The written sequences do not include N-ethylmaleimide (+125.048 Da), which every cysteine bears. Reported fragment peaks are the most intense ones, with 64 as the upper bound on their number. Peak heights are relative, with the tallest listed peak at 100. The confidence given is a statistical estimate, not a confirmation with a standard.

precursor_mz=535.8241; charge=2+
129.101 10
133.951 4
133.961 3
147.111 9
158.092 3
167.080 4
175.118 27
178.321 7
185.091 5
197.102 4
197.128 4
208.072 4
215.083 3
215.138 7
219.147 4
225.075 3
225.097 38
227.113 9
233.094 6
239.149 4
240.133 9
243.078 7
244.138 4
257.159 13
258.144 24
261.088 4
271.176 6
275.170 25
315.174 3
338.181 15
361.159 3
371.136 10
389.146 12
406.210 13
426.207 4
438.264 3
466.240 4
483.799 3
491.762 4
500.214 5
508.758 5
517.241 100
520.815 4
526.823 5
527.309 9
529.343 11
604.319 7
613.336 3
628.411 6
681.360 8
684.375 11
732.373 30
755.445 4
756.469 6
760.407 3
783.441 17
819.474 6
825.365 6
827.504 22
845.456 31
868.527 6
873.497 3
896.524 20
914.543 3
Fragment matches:
y1 175.118
y5 529.343
y6 628.411
y7 756.469
y8 827.504
b2 244.138
b3 315.174
b6 613.336
b7 684.375
b8 783.441
b9 896.524
y1-NH3 158.092
y2-NH3 271.176
b2-NH3 227.113
b4-NH3 426.207
a8 755.445
a9 868.527
precursor-NH3++ 527.309
Proposed peptide: SRAQVAAVLR
Confidence: 99%
Modifications: none
Monoisotopic mass: 1069.6356 Da
Matched intensity: 26%
Order taken from the database: S1-R2

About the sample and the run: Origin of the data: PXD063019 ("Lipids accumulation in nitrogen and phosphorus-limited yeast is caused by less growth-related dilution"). Species listed for the study: Yarrowia lipolytica and Rhodotorula toruloides. Sample conditions: strain: IFO0880; material: cells; method: label-free data-dependent acquisition, Orbitrap Fusion Lumos. The protease here was trypsin. Which fragmentation method? HCD.